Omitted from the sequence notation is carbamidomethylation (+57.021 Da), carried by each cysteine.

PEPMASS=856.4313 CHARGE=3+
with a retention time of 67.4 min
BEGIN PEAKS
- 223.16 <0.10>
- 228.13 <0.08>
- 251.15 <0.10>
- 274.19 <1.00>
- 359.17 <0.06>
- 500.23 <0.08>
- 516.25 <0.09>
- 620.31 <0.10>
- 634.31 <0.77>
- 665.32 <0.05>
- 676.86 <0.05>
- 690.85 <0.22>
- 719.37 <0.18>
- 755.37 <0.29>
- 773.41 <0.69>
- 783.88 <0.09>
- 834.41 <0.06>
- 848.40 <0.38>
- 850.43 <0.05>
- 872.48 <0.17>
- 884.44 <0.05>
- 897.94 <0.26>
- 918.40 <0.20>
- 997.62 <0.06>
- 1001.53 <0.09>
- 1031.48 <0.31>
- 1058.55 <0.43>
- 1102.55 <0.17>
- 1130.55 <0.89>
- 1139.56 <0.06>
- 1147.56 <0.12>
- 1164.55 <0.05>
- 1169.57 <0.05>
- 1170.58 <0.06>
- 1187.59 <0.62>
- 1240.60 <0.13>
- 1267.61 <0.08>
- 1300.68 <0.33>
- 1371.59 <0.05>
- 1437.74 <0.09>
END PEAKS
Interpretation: AVSRDEMELVHIEGEVPTSVDVR (prob. 90%)
Molecular formula: C108H179N31O39S | Precursor mass error: +0.9 ppm | Matched intensity: 91% | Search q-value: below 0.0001 | Protein match: Uncharacterized protein (MXAN_4211, Q1D4N7) | Measured neutral mass: 2566.272 Da
Matched peaks:
- y(2), 274.19
- y(7), 773.41
- y(8), 872.48
- y(9), 1001.53
- y(10), 1058.55
- y(11), 1187.59
- y(12), 1300.68
- y(13), 1437.74
- y(13)(2+), 719.37
- b(8), 918.40
- b(9), 1031.48
- b(9)(2+), 516.25
- b(10), 1130.55
- b(11), 1267.61
- b(11)(2+), 634.31
- b(12)(2+), 690.85
- b(13)(2+), 755.37
- b(14)(2+), 783.88
- b(15)(2+), 848.40
- b(16)(2+), 897.94
- b(21)(2+), 1147.56
- y(11)-18, 1169.57
- a(10), 1102.55
- parent-18(3+), 850.43
- internal HI-28, 223.16
- internal HI, 251.15
- internal PTSVD, 500.23
- y(11)-18 isotope, 1170.58

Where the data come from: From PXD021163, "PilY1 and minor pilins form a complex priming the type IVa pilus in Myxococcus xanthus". The material is from Myxococcus xanthus DK 1622. Recorded for this sample: strain: DK1622 derivative. Proteins were cut into peptides with trypsin. Mass spectrometer: Q Exactive.